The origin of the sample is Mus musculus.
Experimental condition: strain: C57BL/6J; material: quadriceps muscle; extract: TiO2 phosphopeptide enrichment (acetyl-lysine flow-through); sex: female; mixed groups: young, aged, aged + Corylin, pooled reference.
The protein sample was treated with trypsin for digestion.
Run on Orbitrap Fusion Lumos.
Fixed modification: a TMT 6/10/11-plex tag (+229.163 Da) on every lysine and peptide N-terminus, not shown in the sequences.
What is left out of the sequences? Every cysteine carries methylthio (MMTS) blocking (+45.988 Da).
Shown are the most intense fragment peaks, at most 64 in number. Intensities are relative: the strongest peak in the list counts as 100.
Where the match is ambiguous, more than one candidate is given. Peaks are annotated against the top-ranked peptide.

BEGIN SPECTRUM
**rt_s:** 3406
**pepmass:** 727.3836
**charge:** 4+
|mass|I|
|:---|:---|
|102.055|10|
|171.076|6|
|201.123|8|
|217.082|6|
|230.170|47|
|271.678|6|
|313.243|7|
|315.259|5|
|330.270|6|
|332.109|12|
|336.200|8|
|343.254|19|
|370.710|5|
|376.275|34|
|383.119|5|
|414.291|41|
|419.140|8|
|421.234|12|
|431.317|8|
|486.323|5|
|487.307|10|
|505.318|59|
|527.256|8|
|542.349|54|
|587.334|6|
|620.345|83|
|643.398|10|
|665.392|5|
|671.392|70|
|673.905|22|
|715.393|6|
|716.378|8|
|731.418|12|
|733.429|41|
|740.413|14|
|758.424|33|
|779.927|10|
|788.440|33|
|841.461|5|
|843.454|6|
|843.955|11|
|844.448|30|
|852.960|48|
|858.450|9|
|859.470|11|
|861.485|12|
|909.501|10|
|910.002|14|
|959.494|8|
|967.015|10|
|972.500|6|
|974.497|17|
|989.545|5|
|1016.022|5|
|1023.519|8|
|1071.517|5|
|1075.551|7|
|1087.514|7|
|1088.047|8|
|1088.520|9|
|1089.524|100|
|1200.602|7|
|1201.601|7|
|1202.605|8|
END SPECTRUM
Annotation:
- y1 +K, 376.275
- y2 +E, 505.318
- y3 +D, 620.345
- y4 +L, 733.429
- y5 +Q, 861.485
- y6 +Q, 989.545
- y7++ +K, 673.905
- y8++ +D, 731.418
- y9++ +N, 788.440
- y10++ +E, 852.960
- b1 +L, 343.254
- b2 +A, 414.291
- b3 +Q, 542.349
- b4 +E, 671.392
- b5 +S, 758.424
- b6 +T, 859.470
- b14++, 1023.519
- b17++ +QLD, 1201.601
- y2-H2O, 487.307
- y7-NH3++, 665.392
- y9-NH3++, 779.927
- y10-H2O++, 843.955
- b5-H2O, 740.413
- b6-H2O, 841.461
- a1, 315.259
- a4, 643.398
- internal ES, 217.082
- internal KQ, 486.323
- internal NDK, 587.334
- internal NDKQ, 715.393
- internal ENDK, 716.378
- Imm-E, 102.055
- cleaved tag, 230.170
Candidate: LAQESTM[Oxidation]D[Dehydrated]VENDKQQLDEK (35%); LAQEST[Dehydrated]M[Oxidation]DVENDKQQLDEK (25%); LAQES[Dehydrated]TM[Oxidation]DVENDKQQLDEK (15%); LAQESTM[Oxidation]DVE[Dehydrated]NDKQQLDEK (10%)
Precursor neutral mass: 2905.505 Da